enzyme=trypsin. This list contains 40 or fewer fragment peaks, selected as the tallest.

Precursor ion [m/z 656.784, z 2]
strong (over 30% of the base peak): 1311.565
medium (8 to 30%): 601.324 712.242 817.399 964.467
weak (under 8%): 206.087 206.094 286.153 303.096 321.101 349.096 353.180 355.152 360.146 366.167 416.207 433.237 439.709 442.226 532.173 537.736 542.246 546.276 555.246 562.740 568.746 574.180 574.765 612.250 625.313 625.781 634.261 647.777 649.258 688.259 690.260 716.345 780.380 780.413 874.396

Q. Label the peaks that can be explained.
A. 321.101 is a2, 349.096 is b2, 416.207 is y4-NH3, 433.237 is y4, 601.324 is y6, 647.777 is parent-H2O++, 712.242 is b5, 716.345 is y7, 817.399 is y8, 964.467 is y9

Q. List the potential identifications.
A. [+57.0215]-MC[+57.0215]FTDPAQGTK [high]; M[+57.0215]C[+57.0215]FTDPAQGTK [very low]
Localization is not certain.